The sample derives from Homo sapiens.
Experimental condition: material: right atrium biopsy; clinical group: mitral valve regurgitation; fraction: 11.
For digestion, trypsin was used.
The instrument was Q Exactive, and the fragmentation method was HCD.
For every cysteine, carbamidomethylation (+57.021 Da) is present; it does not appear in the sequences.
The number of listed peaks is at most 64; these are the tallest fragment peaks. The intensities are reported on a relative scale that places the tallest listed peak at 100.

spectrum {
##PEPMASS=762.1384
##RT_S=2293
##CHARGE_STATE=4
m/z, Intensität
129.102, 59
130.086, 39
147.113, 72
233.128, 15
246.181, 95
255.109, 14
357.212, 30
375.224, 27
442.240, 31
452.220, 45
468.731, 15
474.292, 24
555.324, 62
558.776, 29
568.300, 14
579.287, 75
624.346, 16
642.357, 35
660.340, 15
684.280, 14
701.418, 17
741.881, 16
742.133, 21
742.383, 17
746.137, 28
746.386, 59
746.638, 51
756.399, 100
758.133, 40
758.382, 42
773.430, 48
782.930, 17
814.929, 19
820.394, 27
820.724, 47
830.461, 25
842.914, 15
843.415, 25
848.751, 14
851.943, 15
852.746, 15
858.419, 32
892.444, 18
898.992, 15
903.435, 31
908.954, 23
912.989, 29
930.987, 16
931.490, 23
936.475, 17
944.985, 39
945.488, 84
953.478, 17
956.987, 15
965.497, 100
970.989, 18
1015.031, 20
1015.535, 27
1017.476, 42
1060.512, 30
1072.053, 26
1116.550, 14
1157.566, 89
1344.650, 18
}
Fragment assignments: y1 +K 147.113, y2 +V 246.181, y3 +E 375.224, y4 +V 474.292, y6 +NL 701.418, y7 +E 830.461, y8 +D 945.488, y9 +D 1060.512, y10 +P 1157.566, y10^2+ 579.287, y15^2+ 908.954, y16^2+ +I 965.497, y17^2+ +V 1015.031, y18^2+ +N 1072.053, y23^3+ 892.444, b4 442.240, b5 +L 555.324, b6 +S 642.357, b7 +N 756.399, b8 +M[Oxidation] 903.435, b8^2+ 452.220, b9 +N 1017.476, b10 +V 1116.550, b10^2+ 558.776, b12 +ID 1344.650, b14^2+ +RK 814.929, b16^2+ +PY 944.985, b21^3+ 820.394, y1-H2O 129.102, y1-NH3 130.086, y3-H2O 357.212, y16-NH3^2+ 956.987, b2-NH3 255.109, b6-H2O 624.346, b9-CH4SO 953.478, b13-H2O^2+ 741.881, b16-NH3^2+ 936.475, p-CH4SO^4+ 746.137, int. PDDENL 684.280, b13-H2O^2+ isotope 742.383, p-CH4SO^4+ isotope 746.386, p-CH4SO^4+ 2nd isotope 746.638, b21^3+ isotope 820.724, y17^2+ isotope 1015.535
Sequence: DRVALSNM[Oxidation]NVIDRKPYPDDENLVEVK
Conf.: 0.99
Modified residues: oxidation on M8 | Molecular formula: C130H213N37O45S | Calculated mass: 3044.5237 Da | Precursor mass error: +0.3 ppm | Explained intensity: 79% | Order not fixed by the main ion series: D1-V3, R13-K14, P15-Y16